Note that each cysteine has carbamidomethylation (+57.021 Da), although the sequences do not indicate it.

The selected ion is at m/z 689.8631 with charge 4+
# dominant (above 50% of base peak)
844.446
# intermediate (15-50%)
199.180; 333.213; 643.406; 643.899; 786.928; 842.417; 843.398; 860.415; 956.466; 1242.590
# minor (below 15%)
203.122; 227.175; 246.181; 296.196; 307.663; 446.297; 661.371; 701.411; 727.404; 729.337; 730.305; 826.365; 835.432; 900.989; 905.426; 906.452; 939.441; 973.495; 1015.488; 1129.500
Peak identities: 199.180 = a2, 227.175 = b2, 246.181 = y2, 333.213 = y3, 446.297 = y4, 727.404 = b6, 786.928 = y15²⁺, 842.417 = b7, 844.446 = y16²⁺, 900.989 = y17²⁺, 939.441 = b8-NH3, 956.466 = b8
Proposed peptide: ILKENEDNLN(deam)GDDVREGLTAIISVK (confidence 0.40); else other (confidence 0.60)

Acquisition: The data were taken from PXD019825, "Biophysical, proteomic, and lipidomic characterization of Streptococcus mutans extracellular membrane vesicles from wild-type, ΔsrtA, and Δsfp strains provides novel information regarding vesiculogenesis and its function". The biological material was derived from Streptococcus mutans serotype C. Experimental condition: material: cytoplasmic membrane; medium: Terleckyj defined medium; genotype: srtA deletion. The peptides result from digestion with trypsin. Instrument = Q Exactive HF.